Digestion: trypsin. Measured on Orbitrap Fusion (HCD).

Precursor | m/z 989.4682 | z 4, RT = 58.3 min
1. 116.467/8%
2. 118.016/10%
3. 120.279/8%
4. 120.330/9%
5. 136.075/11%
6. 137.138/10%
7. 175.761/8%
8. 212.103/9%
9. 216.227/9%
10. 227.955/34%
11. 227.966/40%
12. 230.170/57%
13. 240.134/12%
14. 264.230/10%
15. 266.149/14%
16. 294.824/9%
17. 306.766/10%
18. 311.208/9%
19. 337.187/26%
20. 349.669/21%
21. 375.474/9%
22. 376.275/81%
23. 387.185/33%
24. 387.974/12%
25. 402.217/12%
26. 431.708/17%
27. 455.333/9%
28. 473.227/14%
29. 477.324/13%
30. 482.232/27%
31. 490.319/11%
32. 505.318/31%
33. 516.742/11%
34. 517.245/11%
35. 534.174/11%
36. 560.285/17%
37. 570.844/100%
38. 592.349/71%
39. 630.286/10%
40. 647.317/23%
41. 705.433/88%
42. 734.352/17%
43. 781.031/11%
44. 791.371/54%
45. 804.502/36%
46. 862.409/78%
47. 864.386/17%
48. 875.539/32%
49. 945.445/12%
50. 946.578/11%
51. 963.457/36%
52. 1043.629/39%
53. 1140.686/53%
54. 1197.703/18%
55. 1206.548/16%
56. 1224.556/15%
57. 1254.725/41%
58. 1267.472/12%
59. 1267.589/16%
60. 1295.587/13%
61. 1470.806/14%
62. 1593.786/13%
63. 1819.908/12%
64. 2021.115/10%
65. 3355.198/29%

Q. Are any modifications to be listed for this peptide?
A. Yes, namely a TMT 6/10/11-plex tag on the N-terminus and a TMT 6/10/11-plex tag on K39.

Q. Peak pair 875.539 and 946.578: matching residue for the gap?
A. A difference of 71.039 is observed; it matches alanine (A), residue mass 71.037.

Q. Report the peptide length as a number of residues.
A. Number of residues: 39.

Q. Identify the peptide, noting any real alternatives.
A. [TMT6plex]-GDSASSGATSSSAGGGNFASGNNNEASEGGPPAAVLSEK[TMT6plex]
Confidence in the match: 0.99

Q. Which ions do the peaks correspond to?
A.
* 212.103 = int. GGP
* 230.170 = cleaved tag
* 240.134 = int. PAA
* 266.149 = int. PPA
* 337.187 = int. PPAA
* 376.275 = y1
* 402.217 = b2
* 505.318 = y2
* 560.285 = b4
* 570.844 = y9++
* 592.349 = y3
* 647.317 = b5
* 705.433 = y4
* 734.352 = b6
* 791.371 = b7
* 804.502 = y5
* 862.409 = b8
* 875.539 = y6
* 945.445 = b9-H2O
* 946.578 = y7
* 963.457 = b9
* 1043.629 = y8
* 1140.686 = y9
* 1197.703 = y10
* 1206.548 = b12-H2O
* 1224.556 = b12
* 1254.725 = y11
* 1267.589 = a13
* 1295.587 = b13
* 1470.806 = y13

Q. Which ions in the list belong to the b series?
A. b2, b4, b5, b6, b7, b8, b9, b12 and b13.